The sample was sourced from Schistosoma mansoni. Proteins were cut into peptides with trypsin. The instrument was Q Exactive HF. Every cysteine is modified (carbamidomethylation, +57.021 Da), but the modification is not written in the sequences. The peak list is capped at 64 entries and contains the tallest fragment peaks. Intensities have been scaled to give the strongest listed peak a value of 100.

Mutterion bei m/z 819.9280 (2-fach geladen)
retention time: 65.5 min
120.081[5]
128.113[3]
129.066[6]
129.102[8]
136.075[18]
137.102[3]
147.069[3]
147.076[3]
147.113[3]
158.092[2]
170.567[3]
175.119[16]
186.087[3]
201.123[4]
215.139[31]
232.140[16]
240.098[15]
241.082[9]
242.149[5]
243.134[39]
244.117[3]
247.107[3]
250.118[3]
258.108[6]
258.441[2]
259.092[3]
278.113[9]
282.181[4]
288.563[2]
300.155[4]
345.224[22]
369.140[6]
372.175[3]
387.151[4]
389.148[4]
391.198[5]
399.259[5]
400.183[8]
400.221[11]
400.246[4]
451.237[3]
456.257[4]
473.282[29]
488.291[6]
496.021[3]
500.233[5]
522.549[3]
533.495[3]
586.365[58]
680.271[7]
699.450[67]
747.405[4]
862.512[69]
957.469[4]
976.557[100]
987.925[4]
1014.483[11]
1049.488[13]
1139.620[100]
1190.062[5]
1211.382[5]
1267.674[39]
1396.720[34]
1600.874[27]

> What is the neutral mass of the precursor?
That works out to 1637.841 Da: (m/z − 1.00728) × 2.

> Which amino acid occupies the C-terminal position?
Arginine, written R.

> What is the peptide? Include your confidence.
LEEQYNYLLQLGR, 99%

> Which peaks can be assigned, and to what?
* 136.08 = imm(Y)
* 158.09 = y1-17
* 175.12 = y1
* 215.14 = a2
* 232.14 = y2
* 240.10 = EQ-18 internal
* 241.08 = EE-18 internal
* 242.15 = LQ internal
* 243.13 = b2
* 250.12 = YN-28 internal
* 258.11 = EQ internal
* 259.09 = EE internal
* 278.11 = YN internal
* 345.22 = y3
* 369.14 = EEQ-18 internal
* 372.18 = b3
* 387.15 = EEQ internal
* 391.20 = NYL internal
* 456.26 = y4-17
* 473.28 = y4
* 500.23 = b4
* 586.37 = y5
* 699.45 = y6
* 862.51 = y7
* 976.56 = y8
* 1139.62 = y9
* 1267.67 = y10
* 1396.72 = y11

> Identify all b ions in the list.
b2, b3 and b4.

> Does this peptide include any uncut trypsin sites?
None present.

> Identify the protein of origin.
Spectrin alpha chain (A0A5K4F8H0), residues 1050 to 1062.

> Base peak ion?
At m/z 976.557: y8, corresponding to the last 8 residues (NYLLQLGR), charge 1+.